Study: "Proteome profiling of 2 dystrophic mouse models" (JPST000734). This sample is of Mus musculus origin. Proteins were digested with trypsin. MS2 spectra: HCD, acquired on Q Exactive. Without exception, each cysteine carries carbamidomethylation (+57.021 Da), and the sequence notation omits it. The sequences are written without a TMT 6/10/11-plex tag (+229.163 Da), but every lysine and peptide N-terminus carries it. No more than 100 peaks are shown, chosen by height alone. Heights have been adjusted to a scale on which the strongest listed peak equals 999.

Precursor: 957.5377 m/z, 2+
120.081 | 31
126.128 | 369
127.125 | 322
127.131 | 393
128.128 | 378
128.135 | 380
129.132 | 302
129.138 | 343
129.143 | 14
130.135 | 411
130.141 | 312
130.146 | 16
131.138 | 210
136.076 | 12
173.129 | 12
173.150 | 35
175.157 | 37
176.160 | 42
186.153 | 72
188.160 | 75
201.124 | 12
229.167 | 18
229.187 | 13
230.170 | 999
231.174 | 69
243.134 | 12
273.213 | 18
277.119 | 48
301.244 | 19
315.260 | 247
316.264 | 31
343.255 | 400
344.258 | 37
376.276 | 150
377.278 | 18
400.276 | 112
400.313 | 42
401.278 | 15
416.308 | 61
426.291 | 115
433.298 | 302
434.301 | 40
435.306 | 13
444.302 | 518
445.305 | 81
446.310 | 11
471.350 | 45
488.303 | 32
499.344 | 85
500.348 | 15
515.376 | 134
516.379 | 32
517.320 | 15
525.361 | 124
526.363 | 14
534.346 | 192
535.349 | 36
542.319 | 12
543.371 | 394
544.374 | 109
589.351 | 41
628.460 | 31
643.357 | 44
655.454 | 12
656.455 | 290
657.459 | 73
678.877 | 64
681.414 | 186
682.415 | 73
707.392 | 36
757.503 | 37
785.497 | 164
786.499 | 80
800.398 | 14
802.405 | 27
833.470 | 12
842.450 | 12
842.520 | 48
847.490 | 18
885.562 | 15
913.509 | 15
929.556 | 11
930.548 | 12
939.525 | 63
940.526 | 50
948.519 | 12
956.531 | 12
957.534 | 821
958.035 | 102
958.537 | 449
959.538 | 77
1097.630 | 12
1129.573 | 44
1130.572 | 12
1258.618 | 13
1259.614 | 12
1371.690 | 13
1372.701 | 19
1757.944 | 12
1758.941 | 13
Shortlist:
1. LTVLEGDP[+15.9949]YFTGK	medium, 70%
Ions assigned: 230.170 whole tag, 957.534 precursor²⁺, 444.302 b2, 130.135 reporter, 343.255 b1, 543.371 b3, 127.131 reporter, 128.135 reporter, 128.128 reporter, 126.128 reporter, 129.138 reporter, 127.125 reporter, 130.141 reporter, 129.132 reporter, 433.298 y2, 656.455 b4, 315.260 a1, 131.138 reporter, 534.346 y3, 681.414 y4, 785.497 b5, 376.276 y1, 515.376 a3, 525.361 b3-H2O, 426.291 b2-H2O, 544.374 b3 isotope, 958.035 precursor²⁺ isotope, 445.305 b2 isotope, 786.499 b5 isotope, 682.415 y4 isotope, 657.459 b4 isotope, 231.174 whole tag isotope, 416.308 a2, 277.119 internal-P[+15.9949]Y, 842.520 b6, 1129.573 y8, 434.301 y2 isotope, 344.258 b1 isotope, 757.503 a5, 535.349 y3 isotope, 516.379 a3 isotope, 120.081 immonium F, 316.264 a1 isotope, 628.460 a4, 1372.701 y10 isotope, 377.278 y1 isotope, 130.146 reporter, 517.320 y3-NH3, 526.363 b3-H2O isotope, 129.143 reporter, 1371.690 y10, 435.306 y2 2nd isotope, 1258.618 y9, 1259.614 y9 isotope, 136.076 immonium Y, 1130.572 y8 isotope, 243.134 internal-LE, 201.124 internal-TV, 173.129 internal-TV-CO, 446.310 b2 2nd isotope